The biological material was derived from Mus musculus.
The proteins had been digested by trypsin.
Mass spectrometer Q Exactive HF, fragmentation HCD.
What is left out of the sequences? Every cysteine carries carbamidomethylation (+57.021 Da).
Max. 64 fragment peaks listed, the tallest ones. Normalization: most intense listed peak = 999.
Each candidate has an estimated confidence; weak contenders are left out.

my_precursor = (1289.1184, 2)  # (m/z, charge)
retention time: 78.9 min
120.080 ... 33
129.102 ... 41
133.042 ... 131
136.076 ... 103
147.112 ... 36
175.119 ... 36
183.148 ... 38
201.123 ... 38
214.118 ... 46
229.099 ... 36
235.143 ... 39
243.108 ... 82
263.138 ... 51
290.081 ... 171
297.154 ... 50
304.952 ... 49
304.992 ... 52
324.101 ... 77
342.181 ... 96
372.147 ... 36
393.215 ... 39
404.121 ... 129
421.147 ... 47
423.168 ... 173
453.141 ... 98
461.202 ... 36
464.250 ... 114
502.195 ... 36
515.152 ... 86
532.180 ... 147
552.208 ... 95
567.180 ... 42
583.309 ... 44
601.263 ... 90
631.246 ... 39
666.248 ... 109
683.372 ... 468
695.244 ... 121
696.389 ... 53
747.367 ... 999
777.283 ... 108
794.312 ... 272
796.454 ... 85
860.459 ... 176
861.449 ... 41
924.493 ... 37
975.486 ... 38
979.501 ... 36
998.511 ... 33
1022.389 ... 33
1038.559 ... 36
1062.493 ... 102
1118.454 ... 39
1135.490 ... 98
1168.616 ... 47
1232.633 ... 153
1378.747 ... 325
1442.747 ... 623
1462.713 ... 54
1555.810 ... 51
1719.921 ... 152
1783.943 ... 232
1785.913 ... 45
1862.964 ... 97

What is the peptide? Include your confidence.
VYCENQPMLPIGLSDIPGEAM[Oxidation]VK - 99%

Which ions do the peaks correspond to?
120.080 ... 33 unassigned
129.102 ... 41 y1-H2O
133.042 ... 131 immonium C(cam)
136.076 ... 103 immonium Y
147.112 ... 36 y1
175.119 ... 36 unassigned
183.148 ... 38 unassigned
201.123 ... 38 int LS
214.118 ... 46 unassigned
229.099 ... 36 int PM
235.143 ... 39 a2
243.108 ... 82 int NQ
263.138 ... 51 b2
290.081 ... 171 int CE
297.154 ... 50 unassigned
304.952 ... 49 unassigned
304.992 ... 52 unassigned
324.101 ... 77 int YC
342.181 ... 96 int PML
372.147 ... 36 unassigned
393.215 ... 39 y3
404.121 ... 129 int CEN
421.147 ... 47 unassigned
423.168 ... 173 b3
453.141 ... 98 int YCE
461.202 ... 36 unassigned
464.250 ... 114 y4
502.195 ... 36 int PGEAM[Oxidation]
515.152 ... 86 unassigned
532.180 ... 147 int CENQ
552.208 ... 95 b4
567.180 ... 42 unassigned
583.309 ... 44 int PIGLSD
601.263 ... 90 int PGEAM[Oxidation]V
631.246 ... 39 unassigned
666.248 ... 109 b5
683.372 ... 468 y7-CH4SO
695.244 ... 121 unassigned
696.389 ... 53 unassigned
747.367 ... 999 y7
777.283 ... 108 b6-NH3
794.312 ... 272 b6
796.454 ... 85 y8-CH4SO
860.459 ... 176 y8
861.449 ... 41 unassigned
924.493 ... 37 unassigned
975.486 ... 38 y9
979.501 ... 36 unassigned
998.511 ... 33 y10-CH4SO
1022.389 ... 33 b8
1038.559 ... 36 unassigned
1062.493 ... 102 y10
1118.454 ... 39 b9-NH3
1135.490 ... 98 b9
1168.616 ... 47 y12-CH4SO
1232.633 ... 153 y12
1378.747 ... 325 y14-CH4SO
1442.747 ... 623 y14
1462.713 ... 54 unassigned
1555.810 ... 51 y15
1719.921 ... 152 y17-CH4SO
1783.943 ... 232 y17
1785.913 ... 45 unassigned
1862.964 ... 97 unassigned

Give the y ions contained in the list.
y1, y3, y4, y7, y8, y9, y10, y12, y14, y15 and y17.